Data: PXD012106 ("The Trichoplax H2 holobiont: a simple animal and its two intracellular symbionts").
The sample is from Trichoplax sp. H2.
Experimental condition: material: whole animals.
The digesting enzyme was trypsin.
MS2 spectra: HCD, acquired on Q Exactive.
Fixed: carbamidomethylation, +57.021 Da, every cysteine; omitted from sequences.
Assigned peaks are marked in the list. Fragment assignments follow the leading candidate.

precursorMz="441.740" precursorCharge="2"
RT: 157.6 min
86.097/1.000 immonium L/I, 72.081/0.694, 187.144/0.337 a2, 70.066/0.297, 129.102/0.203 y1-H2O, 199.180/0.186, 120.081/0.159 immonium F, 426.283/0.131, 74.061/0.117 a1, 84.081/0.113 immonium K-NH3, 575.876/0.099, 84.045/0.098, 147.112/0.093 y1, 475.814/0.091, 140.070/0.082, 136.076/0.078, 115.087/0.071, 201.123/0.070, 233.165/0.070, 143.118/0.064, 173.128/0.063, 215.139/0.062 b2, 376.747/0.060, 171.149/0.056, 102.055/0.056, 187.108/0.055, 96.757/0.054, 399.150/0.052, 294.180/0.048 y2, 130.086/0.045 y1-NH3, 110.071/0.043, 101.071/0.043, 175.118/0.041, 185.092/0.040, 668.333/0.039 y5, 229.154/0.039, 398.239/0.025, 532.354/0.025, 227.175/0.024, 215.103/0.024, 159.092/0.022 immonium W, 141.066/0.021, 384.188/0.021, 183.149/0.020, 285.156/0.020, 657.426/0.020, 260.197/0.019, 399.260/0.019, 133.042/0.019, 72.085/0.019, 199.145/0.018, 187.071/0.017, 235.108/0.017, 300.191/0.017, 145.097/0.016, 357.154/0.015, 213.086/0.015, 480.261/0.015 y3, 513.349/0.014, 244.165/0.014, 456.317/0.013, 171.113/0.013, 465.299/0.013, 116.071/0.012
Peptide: TLSTWFK [85%]
Modifications: none
Elemental formula: C43H63N9O11
Source protein: Aminopeptidase (TRIADDRAFT_63983, B3S0G8)
Neutral mass: 881.465 Da
Residues the ladder does not order: T1-L2, S3-T4